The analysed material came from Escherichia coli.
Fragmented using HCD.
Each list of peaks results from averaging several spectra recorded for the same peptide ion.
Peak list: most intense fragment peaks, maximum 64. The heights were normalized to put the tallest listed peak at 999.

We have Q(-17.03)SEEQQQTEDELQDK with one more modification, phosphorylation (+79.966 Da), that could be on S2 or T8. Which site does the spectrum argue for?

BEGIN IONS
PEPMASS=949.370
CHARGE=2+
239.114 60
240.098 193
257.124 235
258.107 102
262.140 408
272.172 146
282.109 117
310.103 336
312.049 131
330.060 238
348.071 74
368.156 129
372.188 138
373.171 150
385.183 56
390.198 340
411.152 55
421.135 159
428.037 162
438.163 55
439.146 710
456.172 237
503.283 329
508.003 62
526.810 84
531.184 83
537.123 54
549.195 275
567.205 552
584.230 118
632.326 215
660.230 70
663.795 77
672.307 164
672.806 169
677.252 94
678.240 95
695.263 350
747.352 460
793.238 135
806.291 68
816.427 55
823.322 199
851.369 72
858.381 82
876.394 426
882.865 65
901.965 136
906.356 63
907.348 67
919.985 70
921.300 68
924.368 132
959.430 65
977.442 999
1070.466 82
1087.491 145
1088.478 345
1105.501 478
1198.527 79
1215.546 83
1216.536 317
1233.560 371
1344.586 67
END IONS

Take y(8) at 977.442, y(9) at 1105.501 and y(10) at 1233.560: this evidence fits S2 and not T8. Modification site S2, peptide Q(-17.03)S(+79.97)EEQQQTEDELQDK.

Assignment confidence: 99%
Identified fragments: 977.442 -> y(8); 439.146 -> b(4)-H3PO4; 567.205 -> b(5)-H3PO4; 1105.501 -> y(9); 747.352 -> y(6); 876.394 -> y(7); 262.140 -> y(2); 1233.560 -> y(10); 695.263 -> b(6)-H3PO4; 1088.478 -> y(9)-NH3; 390.198 -> y(3); 310.103 -> b(3)-H3PO4; 503.283 -> y(4); 1216.536 -> y(10)-NH3; 257.124 -> int(QQ); 632.326 -> y(5); 823.322 -> b(7)-H3PO4; 240.098 -> int(EQ-H2O); 672.806 -> y(11)-H2O 2+ M+1; 672.307 -> y(11)-H2O 2+; 373.171 -> y(3)-NH3; 1087.491 -> y(9)-H2O; 372.188 -> y(3)-H2O; 793.238 -> b(6); 924.368 -> b(8)-H3PO4; 258.107 -> int(EQ); 1215.546 -> y(10)-H2O; 858.381 -> y(7)-H2O; 921.300 -> b(7); 1344.586 -> y(11)-NH3; 959.430 -> y(8)-H2O; 385.183 -> int(QQQ); 537.123 -> b(4)